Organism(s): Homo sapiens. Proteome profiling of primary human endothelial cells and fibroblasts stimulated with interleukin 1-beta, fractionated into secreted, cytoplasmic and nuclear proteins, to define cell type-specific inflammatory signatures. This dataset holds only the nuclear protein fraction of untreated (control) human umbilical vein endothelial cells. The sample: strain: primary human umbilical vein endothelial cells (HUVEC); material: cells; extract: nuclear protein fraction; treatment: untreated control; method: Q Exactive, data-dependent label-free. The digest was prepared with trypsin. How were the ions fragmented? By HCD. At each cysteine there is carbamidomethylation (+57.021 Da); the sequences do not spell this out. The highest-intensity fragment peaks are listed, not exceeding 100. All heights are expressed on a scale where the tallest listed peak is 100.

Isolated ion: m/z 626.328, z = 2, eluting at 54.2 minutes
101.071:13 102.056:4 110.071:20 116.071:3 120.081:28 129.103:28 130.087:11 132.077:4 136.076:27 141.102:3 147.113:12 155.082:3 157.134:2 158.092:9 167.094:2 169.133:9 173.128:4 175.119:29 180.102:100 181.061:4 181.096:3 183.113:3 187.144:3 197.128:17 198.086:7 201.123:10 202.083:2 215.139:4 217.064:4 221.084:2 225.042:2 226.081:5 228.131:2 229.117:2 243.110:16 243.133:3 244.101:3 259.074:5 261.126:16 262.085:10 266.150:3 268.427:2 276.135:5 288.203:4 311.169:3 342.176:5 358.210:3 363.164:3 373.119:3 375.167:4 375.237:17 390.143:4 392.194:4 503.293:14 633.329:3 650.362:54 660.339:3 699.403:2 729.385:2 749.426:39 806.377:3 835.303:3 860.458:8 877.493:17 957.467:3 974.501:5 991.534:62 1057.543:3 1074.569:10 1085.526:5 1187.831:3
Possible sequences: {"IM[Oxidation]NQVFQSLR": "99%"}
Modifications: oxidation on M2 | Formula: C54H90N16O16S | Bond coverage: 8 of 9 | Source protein: FK506-binding protein 15 (FKBP15, Q5T1M5) | Protein's organism: Homo sapiens | Order not shown by the fragments: I1-M2
Fragment annotation: y8 at 991.534; y5 at 650.362; y6 at 749.426; y1 at 175.119; immonium F at 120.081; y7 at 877.493; b2-CH4SO at 197.128; y3 at 375.237; internal NQ at 243.110; b2 at 261.126; y4 at 503.293; immonium Q at 101.071; y9-CH4SO at 1074.569; internal SL at 201.123; internal M[Oxidation]N at 262.085; y1-NH3 at 158.092; y7-NH3 at 860.458; internal FQ at 276.135; y8-NH3 at 974.501; internal NQV at 342.176; internal SL-CO at 173.128; internal M[Oxidation]NQ at 390.143; b3 at 375.167; y2 at 288.203; b3-CH4SO at 311.169; y3-NH3 at 358.210; internal FQS at 363.164; y5-NH3 at 633.329; internal SL-H2O at 183.113